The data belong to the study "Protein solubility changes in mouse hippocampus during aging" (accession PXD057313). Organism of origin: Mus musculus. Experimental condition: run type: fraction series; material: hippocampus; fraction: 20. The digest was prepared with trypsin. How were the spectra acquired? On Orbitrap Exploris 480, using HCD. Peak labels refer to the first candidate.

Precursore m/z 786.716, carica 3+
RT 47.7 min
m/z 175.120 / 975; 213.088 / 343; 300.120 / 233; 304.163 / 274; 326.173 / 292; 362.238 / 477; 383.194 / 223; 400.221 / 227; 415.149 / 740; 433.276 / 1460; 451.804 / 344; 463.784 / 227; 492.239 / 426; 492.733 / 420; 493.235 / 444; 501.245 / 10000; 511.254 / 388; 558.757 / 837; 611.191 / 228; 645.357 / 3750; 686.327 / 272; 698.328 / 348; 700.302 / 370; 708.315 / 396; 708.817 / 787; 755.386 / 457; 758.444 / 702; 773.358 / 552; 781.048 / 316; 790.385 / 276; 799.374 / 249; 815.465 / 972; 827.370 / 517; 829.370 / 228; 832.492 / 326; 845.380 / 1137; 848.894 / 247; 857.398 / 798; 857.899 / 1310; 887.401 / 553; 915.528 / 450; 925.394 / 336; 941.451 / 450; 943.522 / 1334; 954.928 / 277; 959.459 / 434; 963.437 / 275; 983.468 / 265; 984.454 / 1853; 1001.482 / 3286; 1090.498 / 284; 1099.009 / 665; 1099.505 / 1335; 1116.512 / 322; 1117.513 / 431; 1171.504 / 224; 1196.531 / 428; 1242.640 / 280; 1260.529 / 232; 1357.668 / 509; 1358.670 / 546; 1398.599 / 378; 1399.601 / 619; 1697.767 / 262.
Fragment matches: 175.120 [y1], 213.088 [PD internal], 300.120 [PSD internal], 304.163 [y2], 326.173 [PDL internal], 362.238 [b1], 383.194 [PDLG internal], 415.149 [PSDD internal], 433.276 [b2], 492.239 [y9-H2O++], 492.733 [y9-NH3++], 493.235 [y9-NH3++ 13C], 501.245 [y9++], 511.254 [PDLGQ internal], 558.757 [y10++], 645.357 [b4], 686.327 [y6-NH3], 708.315 [y13++], 758.444 [b5], 773.358 [y7-NH3], 781.048 [precursor-NH3+++], 790.385 [y7], 815.465 [b6], 857.398 [y16++], 857.899 [y16++ 13C], 887.401 [y8-NH3], 915.528 [a7], 943.522 [b7], 954.928 [y18-NH3++], 963.437 [y18++], 983.468 [y9-H2O], 984.454 [y9-NH3], 1001.482 [y9], 1116.512 [y10], 1117.513 [y10 13C], 1242.640 [b10], 1357.668 [b11], 1358.670 [b11 13C], 1398.599 [y13-NH3], 1399.601 [y13-NH3 13C]
Sequence: [TMTpro]-GAPDLGQPSDDPNSGGERER
Certainty: secure
Modifications: a TMTpro tag on the N-terminus
Formula: C89[13C]7H153N29[15N]2O38
Calculated monoisotopic mass: 2357.1168 Da
Share of listed intensity explained: 79%
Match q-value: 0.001
Source protein: Inhibitory synaptic factor 1 (Insyn1, Q8CD60)
Location: 5-24
Taxon: Mus musculus
Precursor neutral mass: 2357.126 Da
Stretches of unproven order: P3-D4, P8-D10, P12-N13, S14-R18